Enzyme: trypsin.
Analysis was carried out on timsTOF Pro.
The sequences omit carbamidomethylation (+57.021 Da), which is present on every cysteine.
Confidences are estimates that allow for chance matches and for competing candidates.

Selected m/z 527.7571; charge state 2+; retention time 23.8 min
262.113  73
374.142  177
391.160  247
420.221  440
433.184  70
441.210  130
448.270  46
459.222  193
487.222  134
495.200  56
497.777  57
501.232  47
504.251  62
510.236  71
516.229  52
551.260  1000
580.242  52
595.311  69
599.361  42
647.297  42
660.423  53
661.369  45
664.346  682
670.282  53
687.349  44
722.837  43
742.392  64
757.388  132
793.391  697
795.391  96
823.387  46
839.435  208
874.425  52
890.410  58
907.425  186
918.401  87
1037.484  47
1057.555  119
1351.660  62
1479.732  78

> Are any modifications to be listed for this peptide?
Modifications to report: none.

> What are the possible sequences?
FNELMTGSR 0.99

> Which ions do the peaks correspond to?
| m/z | ion |
|---|---|
| 551.260 | y5 |
| 793.391 | y7 |
| 664.346 | y6 |
| 420.221 | y4 |
| 391.160 | b3 |
| 907.425 | y8 |
| 374.142 | b3-NH3 |
| 487.222 | b4-NH3 |
| 504.251 | b4 |
| 890.410 | y8-NH3 |

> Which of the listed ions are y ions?
y4, y5, y6, y7 and y8.

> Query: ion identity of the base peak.
m/z 551.260 represents y5, namely the last 5 residues (MTGSR), charge 1+.

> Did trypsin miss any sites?
Missed cleavages: none.

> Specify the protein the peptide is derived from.
Heat-shock protein Hsp70 (BKM63_15495, A0A1J7BQW6), residues 673 to 681 (shared; other genes: 1).